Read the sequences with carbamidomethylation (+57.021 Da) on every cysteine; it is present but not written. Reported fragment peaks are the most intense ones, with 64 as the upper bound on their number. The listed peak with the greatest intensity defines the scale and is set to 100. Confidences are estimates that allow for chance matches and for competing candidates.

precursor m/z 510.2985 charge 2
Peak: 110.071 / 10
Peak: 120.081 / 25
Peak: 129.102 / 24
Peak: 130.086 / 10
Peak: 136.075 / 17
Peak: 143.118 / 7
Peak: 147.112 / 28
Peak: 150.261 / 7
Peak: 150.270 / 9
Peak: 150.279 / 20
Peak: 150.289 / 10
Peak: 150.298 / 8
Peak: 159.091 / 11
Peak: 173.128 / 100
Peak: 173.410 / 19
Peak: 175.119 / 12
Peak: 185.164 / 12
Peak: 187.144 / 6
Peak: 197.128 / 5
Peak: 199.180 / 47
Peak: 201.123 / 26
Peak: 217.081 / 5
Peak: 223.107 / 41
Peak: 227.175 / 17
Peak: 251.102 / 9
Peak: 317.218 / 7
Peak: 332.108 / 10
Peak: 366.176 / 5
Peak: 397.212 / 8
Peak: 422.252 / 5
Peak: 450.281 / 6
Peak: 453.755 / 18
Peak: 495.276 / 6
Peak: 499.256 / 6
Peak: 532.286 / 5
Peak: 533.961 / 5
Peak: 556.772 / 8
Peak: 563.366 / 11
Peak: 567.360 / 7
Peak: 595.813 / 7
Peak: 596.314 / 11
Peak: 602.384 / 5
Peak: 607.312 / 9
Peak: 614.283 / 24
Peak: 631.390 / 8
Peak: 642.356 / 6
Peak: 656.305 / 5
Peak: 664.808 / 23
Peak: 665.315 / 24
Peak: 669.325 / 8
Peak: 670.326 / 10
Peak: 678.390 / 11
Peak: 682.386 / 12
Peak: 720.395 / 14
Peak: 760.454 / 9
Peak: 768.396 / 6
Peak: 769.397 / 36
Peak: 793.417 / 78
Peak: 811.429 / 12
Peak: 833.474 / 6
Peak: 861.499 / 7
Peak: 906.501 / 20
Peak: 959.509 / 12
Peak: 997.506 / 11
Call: LLDDLFRK (0.99)
PTMs: none; Chemical formula: C47H78N12O13; Calculated monoisotopic mass: 1018.5811 Da; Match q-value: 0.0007; Protein: Apoptotic chromatin condensation inducer in the nucleus (ACIN1, Q9UKV3); Species: Homo sapiens; Precursor neutral mass: 1018.582 Da
Peak assignments: 147.112: y1 +K, 450.281: y3 +FR, 563.366: y4 +L, 678.390: y5 +D, 793.417: y6 +D, 397.212: y6++, 906.501: y7 +L, 453.755: y7++, 227.175: b2 +LL, 129.102: y1-H2O, 130.086: y1-NH3, 199.180: a2, 532.286: int DLFR, 120.081: F immonium

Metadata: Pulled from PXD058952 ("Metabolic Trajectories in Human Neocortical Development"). Source organism: Homo sapiens. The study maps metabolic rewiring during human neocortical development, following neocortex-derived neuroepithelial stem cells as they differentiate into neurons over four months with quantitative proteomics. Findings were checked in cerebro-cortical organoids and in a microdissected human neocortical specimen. Protease for the digest: trypsin. Instrument: Orbitrap Fusion, HCD.